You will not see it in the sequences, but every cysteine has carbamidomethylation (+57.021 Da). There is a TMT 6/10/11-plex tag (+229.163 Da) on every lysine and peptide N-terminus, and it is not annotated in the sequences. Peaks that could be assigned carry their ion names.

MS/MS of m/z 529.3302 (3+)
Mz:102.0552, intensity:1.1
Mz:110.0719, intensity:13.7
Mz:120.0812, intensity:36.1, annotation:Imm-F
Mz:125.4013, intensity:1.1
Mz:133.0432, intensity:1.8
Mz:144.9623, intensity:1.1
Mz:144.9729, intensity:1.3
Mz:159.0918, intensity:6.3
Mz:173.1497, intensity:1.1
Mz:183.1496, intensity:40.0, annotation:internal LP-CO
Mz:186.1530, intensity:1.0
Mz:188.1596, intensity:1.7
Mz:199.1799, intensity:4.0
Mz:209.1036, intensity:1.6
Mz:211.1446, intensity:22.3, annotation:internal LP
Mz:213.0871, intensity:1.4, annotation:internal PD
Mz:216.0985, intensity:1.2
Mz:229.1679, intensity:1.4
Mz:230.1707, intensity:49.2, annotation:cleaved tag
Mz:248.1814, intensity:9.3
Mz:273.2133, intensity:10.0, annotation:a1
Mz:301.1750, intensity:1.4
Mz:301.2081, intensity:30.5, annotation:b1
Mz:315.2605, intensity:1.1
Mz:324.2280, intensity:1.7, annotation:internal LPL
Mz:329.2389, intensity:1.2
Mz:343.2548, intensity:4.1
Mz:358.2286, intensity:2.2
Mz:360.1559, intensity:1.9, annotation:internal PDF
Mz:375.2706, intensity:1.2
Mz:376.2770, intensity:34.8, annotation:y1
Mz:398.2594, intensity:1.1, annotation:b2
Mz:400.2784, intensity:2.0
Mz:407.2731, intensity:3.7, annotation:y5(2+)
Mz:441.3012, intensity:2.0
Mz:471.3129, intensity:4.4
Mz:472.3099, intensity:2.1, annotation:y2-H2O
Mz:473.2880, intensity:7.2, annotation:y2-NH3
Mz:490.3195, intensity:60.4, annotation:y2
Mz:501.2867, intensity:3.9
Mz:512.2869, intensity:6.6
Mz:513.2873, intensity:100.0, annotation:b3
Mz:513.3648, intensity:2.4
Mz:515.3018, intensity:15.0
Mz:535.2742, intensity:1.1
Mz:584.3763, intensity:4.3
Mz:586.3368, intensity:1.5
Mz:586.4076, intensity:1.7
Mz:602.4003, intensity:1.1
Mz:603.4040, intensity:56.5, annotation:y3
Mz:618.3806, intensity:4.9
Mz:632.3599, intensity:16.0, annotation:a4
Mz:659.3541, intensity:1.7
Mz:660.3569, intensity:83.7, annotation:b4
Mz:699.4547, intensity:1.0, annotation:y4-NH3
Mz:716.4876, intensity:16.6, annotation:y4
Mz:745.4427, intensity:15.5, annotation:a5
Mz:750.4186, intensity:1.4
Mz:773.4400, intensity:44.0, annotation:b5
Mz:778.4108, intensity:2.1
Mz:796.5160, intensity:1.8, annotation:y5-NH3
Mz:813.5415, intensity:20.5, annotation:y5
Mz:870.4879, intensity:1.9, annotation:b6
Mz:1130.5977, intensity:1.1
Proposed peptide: APDFLPLLNK (99%)
Chemical formula: C70[13C]8H126N14[15N]2O18
Matched intensity: 85%
Organism: Homo sapiens
Precursor neutral mass: 1584.969 Da
Order not fixed by the main ion series: none

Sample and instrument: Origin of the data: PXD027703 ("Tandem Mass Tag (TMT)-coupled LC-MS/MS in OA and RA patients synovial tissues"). The sample was sourced from Homo sapiens. Proteins were subjected to digestion with trypsin. The instrument was Q Exactive, and the fragmentation method was HCD.